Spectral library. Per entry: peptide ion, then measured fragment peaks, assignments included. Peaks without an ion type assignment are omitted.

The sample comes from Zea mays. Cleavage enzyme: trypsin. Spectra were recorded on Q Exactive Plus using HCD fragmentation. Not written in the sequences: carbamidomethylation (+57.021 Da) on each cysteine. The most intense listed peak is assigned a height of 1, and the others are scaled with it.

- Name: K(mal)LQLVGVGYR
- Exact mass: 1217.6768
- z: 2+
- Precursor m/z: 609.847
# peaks
> 101.072|0.13 = Imm-Q
> 136.076|0.13 = Imm-Y
> 158.093|0.04 = y1-NH3
> 175.120|0.22 = y1
> 187.108|0.12 = a1
> 300.194|0.21 = a2
> 321.156|0.04 = y2-NH3
> 328.188|0.13 = b2
> 341.220|0.04 = int. QLV
> 378.178|0.06 = y3-NH3
> 395.203|0.18 = y3
> 456.248|0.04 = b3
> 494.274|0.08 = y4
> 534.270|0.05 = y5-NH3
> 551.296|0.73 = y5
> 650.366|0.53 = y6
> 763.449|0.59 = y7
> 874.482|0.26 = y8-NH3
> 891.508|1.00 = y8
> 1004.596|0.21 = y9
//
Confidence: 99%

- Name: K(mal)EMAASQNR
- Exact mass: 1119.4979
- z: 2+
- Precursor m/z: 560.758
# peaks
> 101.072|0.10 = Imm-Q
> 102.056|0.15 = Imm-E
> 112.088|0.06 = Imm-R-NH3
> 158.093|0.06 = y1-NH3
> 175.120|0.24 = y1
> 187.109|0.07 = a1
> 316.152|0.10 = a2
> 344.148|0.17 = b2
> 504.255|0.23 = y4
> 575.288|0.42 = y5
> 646.332|0.52 = y6
> 777.372|1.00 = y7
> 888.407|0.07 = y8-H2O
> 906.416|0.36 = y8
//
Confidence: 99%

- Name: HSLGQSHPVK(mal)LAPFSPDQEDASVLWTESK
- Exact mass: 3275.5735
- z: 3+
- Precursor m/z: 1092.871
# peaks
> 110.072|1.00 = Imm-H
> 120.081|0.31 = Imm-F
> 129.103|0.37 = y1-H2O
> 147.114|0.24 = y1
> 225.100|0.57 = b2
> 234.147|0.39 = y2
> 332.161|0.55 = int. PFS
> 363.188|0.23 = y3
> 464.237|0.54 = y4
> 470.189|0.18 = int. PDQE
> 650.332|0.66 = y5
> 729.340|0.30 = b7-H2O
> 747.356|0.76 = b7
> 763.403|0.55 = y6
> 862.463|0.22 = y7
> 943.484|0.34 = b9
> 949.494|0.27 = y8
> 1020.532|0.24 = y9
> 1135.551|0.27 = y10
> 1264.601|0.22 = y11
> 1265.589|0.23 = y22^2+
> 1604.769|0.35 = y14
> 1605.754|0.63 = y14 iso1
//
Confidence: 99%

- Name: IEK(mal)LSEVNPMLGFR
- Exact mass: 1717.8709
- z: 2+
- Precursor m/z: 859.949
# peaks
> 102.056|0.03 = Imm-E
> 120.082|0.09 = Imm-F
> 175.120|0.15 = y1
> 201.125|0.03 = int. LS
> 215.140|0.19 = a2
> 243.135|0.18 = b2
> 300.194|0.03 = int. K(mal)L-CO
> 312.157|0.03 = int. LSE-H2O
> 316.153|0.03 = int. SEV
> 322.189|0.04 = y2
> 326.136|0.03 = int. EK(mal)-H2O
> 328.189|0.02 = int. K(mal)L
> 330.169|0.03 = int. LSE
> 344.146|0.03 = int. EK(mal)
> 379.210|0.24 = y3
> 429.237|0.03 = a3
> 439.221|0.03 = b3-H2O
> 457.232|0.29 = b3
> 492.297|0.09 = y4
> 623.341|0.04 = y5
> 703.368|0.05 = y6-NH3
> 720.389|0.47 = y6
> 817.412|0.05 = y7-NH3
> 834.433|0.47 = y7
> 933.502|0.39 = y8
> 1062.546|0.25 = y9
> 1131.573|0.05 = y10-H2O
> 1132.558|0.04 = y10-NH3
> 1149.577|1.00 = y10
> 1245.639|0.03 = y11-NH3
> 1262.662|0.49 = y11
//
Confidence: 99%

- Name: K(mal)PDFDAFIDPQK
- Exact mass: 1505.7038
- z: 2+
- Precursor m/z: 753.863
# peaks
> 101.072|0.07 = Imm-Q
> 120.082|0.21 = Imm-F
> 129.103|0.23 = y1-H2O
> 130.087|0.10 = y1-NH3
> 147.114|0.16 = y1
> 187.109|0.04 = a1
> 257.161|0.04 = y2-H2O
> 258.145|0.12 = y2-NH3
> 275.172|0.07 = y2
> 334.142|0.04 = int. FDA
> 354.215|0.04 = y3-H2O
> 355.198|0.05 = y3-NH3
> 360.156|0.04 = int. PDF
> 372.226|1.00 = y3
> 449.168|0.04 = int. DFDA
> 475.184|0.18 = int. PDFD
> 487.255|0.16 = y4
> 546.223|0.09 = int. PDFDA
> 600.339|0.07 = y5
> 646.814|0.07 = y11^2+
> 693.288|0.09 = int. PDFDAF
> 747.413|0.09 = y6
> 818.451|0.11 = y7
> 933.472|0.12 = y8
> 1080.546|0.09 = y9
> 1081.535|0.04 = y9 iso1
> 1195.564|0.15 = y10
> 1292.620|0.15 = y11
//
Confidence: 99%

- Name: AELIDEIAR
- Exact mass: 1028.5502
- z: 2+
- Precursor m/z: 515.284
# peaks
> 102.056|0.21 = Imm-E
> 112.087|0.05 = Imm-R-NH3
> 157.134|0.03 = int. IA-CO
> 158.093|0.06 = y1-NH3
> 173.093|0.68 = a2
> 175.120|0.38 = y1
> 185.128|0.04 = int. IA
> 199.181|0.25 = int. LI-CO
> 201.088|0.91 = b2
> 215.140|0.08 = int. EL-CO
> 227.177|0.08 = int. LI
> 243.134|0.03 = int. EL
> 245.078|0.06 = int. DE
> 246.157|0.05 = y2
> 286.175|0.05 = a3
> 314.172|0.25 = b3
> 342.211|0.06 = y3-NH3
> 358.165|0.10 = int. IDE
> 359.241|0.15 = y3
> 471.251|0.08 = int. ELID
> 488.285|0.42 = y4
> 586.287|0.04 = y5-NH3
> 603.312|1.00 = y5
> 716.396|0.72 = y6
> 829.480|0.63 = y7
> 940.507|0.03 = y8-H2O
//
Confidence: 99%